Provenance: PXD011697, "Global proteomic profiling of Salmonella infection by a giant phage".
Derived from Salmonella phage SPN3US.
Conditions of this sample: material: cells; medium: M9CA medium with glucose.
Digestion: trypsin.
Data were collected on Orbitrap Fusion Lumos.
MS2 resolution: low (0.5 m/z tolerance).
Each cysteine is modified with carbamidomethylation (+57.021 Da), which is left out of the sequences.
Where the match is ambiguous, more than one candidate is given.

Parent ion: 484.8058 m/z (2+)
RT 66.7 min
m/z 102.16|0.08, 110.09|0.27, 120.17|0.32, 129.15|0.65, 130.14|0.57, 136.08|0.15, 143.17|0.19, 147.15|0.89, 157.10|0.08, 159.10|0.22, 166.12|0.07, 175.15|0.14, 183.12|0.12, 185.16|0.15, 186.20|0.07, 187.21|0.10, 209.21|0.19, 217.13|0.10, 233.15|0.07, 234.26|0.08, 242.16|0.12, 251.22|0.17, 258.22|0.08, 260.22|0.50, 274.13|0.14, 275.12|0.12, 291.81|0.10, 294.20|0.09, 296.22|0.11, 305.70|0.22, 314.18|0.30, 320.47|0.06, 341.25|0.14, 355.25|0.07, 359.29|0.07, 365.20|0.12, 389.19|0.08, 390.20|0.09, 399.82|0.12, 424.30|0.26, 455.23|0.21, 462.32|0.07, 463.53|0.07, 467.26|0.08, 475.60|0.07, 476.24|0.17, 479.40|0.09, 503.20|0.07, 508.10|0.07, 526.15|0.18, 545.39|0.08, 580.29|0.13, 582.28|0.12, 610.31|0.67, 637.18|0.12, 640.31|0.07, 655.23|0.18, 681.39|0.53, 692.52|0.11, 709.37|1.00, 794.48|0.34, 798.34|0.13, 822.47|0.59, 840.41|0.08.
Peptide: (+26.02)-RLQWVLK, probability 80%
Observed mass: 967.597 Da
Matched peaks: 709.37: b5 | 147.15: y1 | 610.31: b4 | 129.15: y1-H2O | 822.47: b6 | 260.22: y2 | 424.30: b3 | 159.10: W immonium | 341.25: y3-H2O | 242.16: y2-H2O | 183.12: b1 | 296.22: b2 | 545.39: y4 | 359.29: y3 | 355.25: b5^2